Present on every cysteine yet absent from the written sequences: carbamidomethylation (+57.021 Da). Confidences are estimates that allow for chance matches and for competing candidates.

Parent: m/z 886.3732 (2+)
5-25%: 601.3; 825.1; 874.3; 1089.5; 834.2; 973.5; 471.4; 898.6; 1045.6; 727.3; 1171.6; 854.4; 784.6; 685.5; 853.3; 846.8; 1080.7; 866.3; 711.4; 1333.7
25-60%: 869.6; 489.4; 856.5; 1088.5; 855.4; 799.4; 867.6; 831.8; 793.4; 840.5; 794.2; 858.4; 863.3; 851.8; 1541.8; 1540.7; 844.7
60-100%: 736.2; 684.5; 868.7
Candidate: GEDHCQFVDSHLDGR
Chance of being right: 0.99
Not ruled out: none
Elemental formula: C72H106N24O27S
Theoretical neutral mass: 1770.7380 Da
Share of listed intensity explained: 42%
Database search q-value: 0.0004
Protein: Fibronectin type III domain-containing protein 1 (FNDC1, Q4ZHG4)
Residues: 1828-1842
Species: Homo sapiens
Measured neutral mass: 1770.732 Da
Order not shown by the fragments: G1-E2, C5-Q6, S10-D13, G14-R15
What each peak is: 684.5 (y6); 685.5 (y6 isotope); 727.3 (b6); 736.2 (y12 2+); 784.6 (y13-H2O 2+); 793.4 (y13 2+); 799.4 (y7); 874.3 (b7); 898.6 (y8); 973.5 (b8); 1045.6 (y9); 1088.5 (b9); 1089.5 (b9 isotope); 1333.7 (y11); 1540.7 (b13); 1541.8 (b13 isotope)

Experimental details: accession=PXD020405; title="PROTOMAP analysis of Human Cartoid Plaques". Organism: Homo sapiens. The sample: material: carotid atherosclerotic plaque tissue; clinical group: carotid atherosclerosis; method: SDS-PAGE in-gel tryptic digest, label-free LC-MS/MS; fraction: gel band 1. Peptides were generated by digestion with trypsin. Which fragmentation method? CID. Low-resolution MS/MS; allow 0.5 m/z on fragment masses.